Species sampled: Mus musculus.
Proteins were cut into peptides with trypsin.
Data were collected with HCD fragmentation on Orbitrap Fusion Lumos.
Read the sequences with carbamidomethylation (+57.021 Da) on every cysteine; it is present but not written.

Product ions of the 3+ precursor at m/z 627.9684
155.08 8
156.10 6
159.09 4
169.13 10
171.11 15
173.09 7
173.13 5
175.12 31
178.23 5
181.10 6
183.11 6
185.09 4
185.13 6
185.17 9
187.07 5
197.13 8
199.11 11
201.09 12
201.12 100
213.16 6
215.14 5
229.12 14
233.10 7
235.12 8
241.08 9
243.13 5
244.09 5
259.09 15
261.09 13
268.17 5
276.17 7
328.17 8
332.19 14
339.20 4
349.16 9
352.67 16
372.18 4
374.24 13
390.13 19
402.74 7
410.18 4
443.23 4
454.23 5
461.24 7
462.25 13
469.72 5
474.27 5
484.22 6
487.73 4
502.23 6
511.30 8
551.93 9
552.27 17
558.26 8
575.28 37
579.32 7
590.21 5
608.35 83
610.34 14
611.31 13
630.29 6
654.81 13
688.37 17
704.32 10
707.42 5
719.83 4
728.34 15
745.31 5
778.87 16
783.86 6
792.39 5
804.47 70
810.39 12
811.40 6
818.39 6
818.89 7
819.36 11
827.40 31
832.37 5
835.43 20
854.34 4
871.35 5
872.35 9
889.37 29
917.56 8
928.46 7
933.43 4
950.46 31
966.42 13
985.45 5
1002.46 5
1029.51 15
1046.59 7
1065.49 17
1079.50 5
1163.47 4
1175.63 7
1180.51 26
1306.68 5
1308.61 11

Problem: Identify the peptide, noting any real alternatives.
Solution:
#1 DLPTFKDN(deam)DFLNEGQK (confidence 98%)

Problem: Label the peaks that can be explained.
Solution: a2 (201.12), b2 (229.12), y3 (332.19), y4-H2O (443.23), y4 (461.24), int PTFK (474.27), y14^3+ (551.93), y14^3+ isotope (552.27), y5-NH3 (558.26), y5 (575.28), y11^2+ (654.81), y6 (688.37), int PTFKDN(deam) (704.32), y12-NH3^2+ (719.83), y12^2+ (728.34), y13^2+ (778.87), y14^2+ (827.40), y7 (835.43), y8-NH3 (933.43), y8 (950.46), y9 (1065.49), y10 (1180.51), y11 (1308.61)